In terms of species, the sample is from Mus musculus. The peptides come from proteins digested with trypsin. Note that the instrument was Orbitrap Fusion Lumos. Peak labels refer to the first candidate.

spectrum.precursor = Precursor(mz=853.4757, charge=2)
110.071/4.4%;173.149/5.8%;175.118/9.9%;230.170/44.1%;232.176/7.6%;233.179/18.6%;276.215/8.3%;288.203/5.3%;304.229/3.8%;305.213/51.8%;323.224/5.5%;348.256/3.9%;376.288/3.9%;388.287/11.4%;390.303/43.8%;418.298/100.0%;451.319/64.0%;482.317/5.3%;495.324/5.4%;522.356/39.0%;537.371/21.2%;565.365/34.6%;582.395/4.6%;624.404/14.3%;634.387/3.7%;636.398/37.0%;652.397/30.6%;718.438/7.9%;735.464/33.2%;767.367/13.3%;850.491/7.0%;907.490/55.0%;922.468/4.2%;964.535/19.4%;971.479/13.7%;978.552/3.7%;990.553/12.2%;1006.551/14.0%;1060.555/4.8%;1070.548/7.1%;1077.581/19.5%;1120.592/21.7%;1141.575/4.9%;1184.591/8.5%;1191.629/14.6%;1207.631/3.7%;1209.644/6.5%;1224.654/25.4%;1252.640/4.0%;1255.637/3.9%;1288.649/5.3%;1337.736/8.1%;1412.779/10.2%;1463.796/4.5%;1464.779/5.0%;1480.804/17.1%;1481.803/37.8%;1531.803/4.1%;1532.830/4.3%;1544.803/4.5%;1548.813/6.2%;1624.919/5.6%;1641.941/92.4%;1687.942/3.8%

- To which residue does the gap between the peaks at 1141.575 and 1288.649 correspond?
  A residue mass of 147.068, that of phenylalanine (F), matches the observed gap of 147.074.

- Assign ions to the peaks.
  - y1 +K(+304.21), 451.319
- y2 +A, 522.356
- y3 +N, 636.398
- y4 +V, 735.464
- y5 +D, 850.491
- y8 +SM(+15.99)G, 1141.575
- y9 +F, 1288.649
- b1 +(+304.21)-L, 418.298
- b2 +F, 565.365
- b3 +S, 652.397
- b6 +M(+15.99)GD, 971.479
- b7 +V, 1070.548
- b8 +N, 1184.591
- b9 +A, 1255.637
- y4-NH3, 718.438
- y7-CH4SO, 990.553
- y8-CH4SO, 1077.581
- y9-CH4SO, 1224.654
- b3-H2O, 634.387
- b7-CH4SO, 1006.551
- b8-CH4SO, 1120.592
- b9-CH4SO, 1191.629
- a1, 390.303
- a2, 537.371
- a3, 624.404
- tag ion, 305.213

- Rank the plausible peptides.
  (+304.21)-LFSM(+15.99)GDVNAK(+304.21)
Reliability: 99%

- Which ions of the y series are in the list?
  y1, y2, y3, y4, y5, y8 and y9.

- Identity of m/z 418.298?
  mz=418.298; ion=b1; description=the first residue (L), charge 1+